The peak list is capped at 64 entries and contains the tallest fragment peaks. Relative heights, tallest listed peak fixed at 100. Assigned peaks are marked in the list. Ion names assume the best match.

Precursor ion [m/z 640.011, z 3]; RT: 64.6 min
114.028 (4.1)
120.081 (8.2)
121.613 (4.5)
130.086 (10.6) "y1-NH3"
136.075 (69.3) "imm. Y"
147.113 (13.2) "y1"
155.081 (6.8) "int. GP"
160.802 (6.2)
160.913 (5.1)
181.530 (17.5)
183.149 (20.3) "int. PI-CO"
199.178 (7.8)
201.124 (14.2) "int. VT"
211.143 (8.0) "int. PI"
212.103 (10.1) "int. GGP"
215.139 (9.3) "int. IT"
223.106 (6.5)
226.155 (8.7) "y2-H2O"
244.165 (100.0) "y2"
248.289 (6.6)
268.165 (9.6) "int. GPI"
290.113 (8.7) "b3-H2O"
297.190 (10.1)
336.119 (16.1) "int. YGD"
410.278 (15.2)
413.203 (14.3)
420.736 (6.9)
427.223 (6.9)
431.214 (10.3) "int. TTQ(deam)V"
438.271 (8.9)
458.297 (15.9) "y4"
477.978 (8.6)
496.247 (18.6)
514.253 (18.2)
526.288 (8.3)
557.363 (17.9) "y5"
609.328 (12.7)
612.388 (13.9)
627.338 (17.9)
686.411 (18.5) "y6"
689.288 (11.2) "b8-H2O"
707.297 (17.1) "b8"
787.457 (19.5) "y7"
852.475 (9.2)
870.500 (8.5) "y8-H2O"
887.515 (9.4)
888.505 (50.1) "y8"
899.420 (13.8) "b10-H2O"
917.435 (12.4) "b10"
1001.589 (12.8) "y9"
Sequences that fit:
* GSYGDLGGPIITTQ(deam)VTIPK - 99%
Chemical formula: C86H140N20O29
Bond coverage: 9 of 18
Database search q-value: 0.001
Taxon: Mus musculus

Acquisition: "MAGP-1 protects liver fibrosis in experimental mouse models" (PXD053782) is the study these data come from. Taxonomy: Mus musculus. Liver decellularized with NaCl then SDS and acetone wash; reduced, alkylated, PNGase F deglycosylated, digested with Lys-C and trypsin, C18 desalted; nanoLC on C18 column, Orbitrap Eclipse with FAIMS, label-free DDA with HCD. The sample: material: liver extracellular matrix scaffold; genotype: wild type (Mfap2+/+ littermate); treatment: carbon tetrachloride (CCl4) injection; time: 8 weeks of CCl4; extract: decellularized insoluble matrix, in-solution digest. The protein sample was treated with trypsin for digestion. Tandem mass spectra were obtained by HCD.